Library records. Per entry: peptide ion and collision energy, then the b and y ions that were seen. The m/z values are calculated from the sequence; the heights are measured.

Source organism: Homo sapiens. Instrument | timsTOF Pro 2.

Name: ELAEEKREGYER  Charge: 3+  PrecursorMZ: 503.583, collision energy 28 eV
633.81  1.000 y10(2+)
598.29  0.651 y9(2+)
667.81  0.590 b11(2+)
469.25  0.467 y7(2+)
533.77  0.467 y8(2+)
243.13  0.396 b2
572.26  0.316 b5
690.35  0.288 y11(2+)
653.29  0.250 y5
524.25  0.212 y4

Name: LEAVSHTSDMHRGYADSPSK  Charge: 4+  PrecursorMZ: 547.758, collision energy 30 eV
888.39  1.000 y16(2+)
682.31  0.974 y12(2+)
776.35  0.974 y14(2+)
844.88  0.956 y15(2+)
533.26  0.938 y5
624.79  0.938 y11(2+)
243.13  0.816 b2
725.82  0.798 y13(2+)
418.23  0.763 y4
331.20  0.702 y3
824.38  0.307 y8

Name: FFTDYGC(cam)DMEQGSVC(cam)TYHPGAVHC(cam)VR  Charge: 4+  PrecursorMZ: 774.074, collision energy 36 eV
728.83  1.000 y12(2+)
891.33  0.965 b7
850.39  0.819 y15(2+)
821.88  0.776 y14(2+)
1266.44  0.750 b10
914.42  0.741 y16(2+)
598.29  0.698 y10(2+)
741.38  0.681 y6
648.82  0.664 y11(2+)
778.37  0.664 y13(2+)
448.23  0.655 y8(2+)
895.46  0.646 y8
516.76  0.621 y9(2+)
978.94  0.569 y17(2+)
1006.36  0.543 b8
1195.58  0.526 y10
674.28  0.509 b5
1044.46  0.500 y18(2+)
1032.52  0.491 y9
396.19  0.474 b3
1394.50  0.466 b11
798.40  0.457 y7
731.30  0.371 b6
1101.98  0.354 y19(2+)
511.22  0.259 b4
1137.40  0.216 b9

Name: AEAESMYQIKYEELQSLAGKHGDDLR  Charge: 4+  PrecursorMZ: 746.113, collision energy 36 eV
648.84  1.000 y12(2+)
584.81  0.983 y11(2+)
272.12  0.974 b3
575.28  0.862 y5
288.20  0.750 y2
980.00  0.715 y17(2+)
401.17  0.664 b4
712.34  0.664 y6
576.27  0.638 b10(2+)
541.29  0.604 y10(2+)
705.38  0.595 y13(2+)
915.95  0.526 y16(2+)

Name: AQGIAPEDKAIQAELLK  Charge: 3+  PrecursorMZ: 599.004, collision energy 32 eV
677.88  1.000 y12(2+)
798.45  0.954 y15(2+)
713.40  0.827 y13(2+)
885.54  0.659 y8
629.36  0.434 y11(2+)
1354.76  0.434 y12
701.42  0.416 y6
981.50  0.393 b10
257.12  0.353 b3
373.28  0.353 y3
1257.70  0.347 y11
1425.79  0.341 y13
1013.64  0.324 y9
667.34  0.272 b7
814.50  0.266 y7
1128.66  0.266 y10
441.25  0.243 b5

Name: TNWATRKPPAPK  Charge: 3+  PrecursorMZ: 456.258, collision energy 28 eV
562.30  1.000 b10(2+)
483.30  0.623 y9(2+)
858.46  0.596 b7
633.36  0.568 y11(2+)
576.34  0.541 y10(2+)
509.31  0.519 y5
447.78  0.514 y8(2+)
412.26  0.475 y4
244.17  0.421 y2
965.59  0.421 y9
637.40  0.366 y6
793.50  0.257 y7
894.55  0.219 y8

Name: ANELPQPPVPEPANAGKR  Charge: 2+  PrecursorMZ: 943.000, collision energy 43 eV
750.38  1.000 b7
525.27  0.870 b5
939.50  0.618 y9
315.13  0.473 b3
1360.73  0.405 y13
1135.62  0.336 y11
428.21  0.282 b4
1232.67  0.260 y12
653.33  0.252 b6
946.50  0.137 b9
713.41  0.076 y7